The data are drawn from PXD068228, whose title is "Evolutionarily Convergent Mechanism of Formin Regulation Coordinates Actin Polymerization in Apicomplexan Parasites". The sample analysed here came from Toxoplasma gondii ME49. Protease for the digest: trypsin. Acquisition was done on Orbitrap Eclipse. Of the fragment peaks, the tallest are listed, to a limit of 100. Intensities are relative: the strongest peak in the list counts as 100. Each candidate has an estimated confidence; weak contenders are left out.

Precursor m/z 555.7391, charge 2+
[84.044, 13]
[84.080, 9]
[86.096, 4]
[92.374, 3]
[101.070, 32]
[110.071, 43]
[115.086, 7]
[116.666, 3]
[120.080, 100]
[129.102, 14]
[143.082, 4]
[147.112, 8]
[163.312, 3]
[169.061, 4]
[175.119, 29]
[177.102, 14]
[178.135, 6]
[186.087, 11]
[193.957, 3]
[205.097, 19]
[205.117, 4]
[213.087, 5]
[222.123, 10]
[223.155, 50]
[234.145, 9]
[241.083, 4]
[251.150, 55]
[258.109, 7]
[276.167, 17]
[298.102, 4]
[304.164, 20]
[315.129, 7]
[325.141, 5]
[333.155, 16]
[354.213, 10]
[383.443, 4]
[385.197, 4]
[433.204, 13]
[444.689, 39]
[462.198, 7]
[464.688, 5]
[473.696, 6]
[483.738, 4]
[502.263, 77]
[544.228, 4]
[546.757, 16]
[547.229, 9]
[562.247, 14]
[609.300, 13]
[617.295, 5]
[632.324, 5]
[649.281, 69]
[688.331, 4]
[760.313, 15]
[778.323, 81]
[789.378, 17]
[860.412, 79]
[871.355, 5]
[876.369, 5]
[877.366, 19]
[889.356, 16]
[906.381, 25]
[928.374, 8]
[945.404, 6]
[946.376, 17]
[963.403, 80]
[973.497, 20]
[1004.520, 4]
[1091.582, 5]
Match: FGQESEEER - very strong
Modifications: none | Chemical formula: C45H67N13O20 | Calculated mass: 1109.4625 Da | Backbone bonds with an ion: 8 of 8 | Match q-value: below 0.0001 | From protein: HEAT repeat-containing protein 1 (TGME49_311030, A0A125YY44) | Species: Toxoplasma gondii | Measured neutral mass: 1109.464 Da | Residues whose order the peaks leave open: none
Interpreted peaks: immonium E-H2O 84.044; immonium Q 101.070; immonium F 120.080; y1 175.119; a2 177.102; int(GQ) 186.087; b2 205.097; int(QE) 258.109; y2 304.164; int(GQE) 315.129; y5²⁺ 325.141; b3 333.155; y3 433.204; y7-H2O²⁺ 444.689; b4 462.198; y8-NH3²⁺ 473.696; p-NH3²⁺ 547.229; y4 562.247; y5 649.281; y6-H2O 760.313; y6 778.323; y7-NH3 889.356; y7 906.381; y8-NH3 946.376; y8 963.403
Looks chimeric with: HLATADPETR/2 at m/z 555.78, with b2 251.150; y2 276.167; y4 502.263; b6 609.300; y6 688.331; y7 789.378; y8 860.412; y9 973.497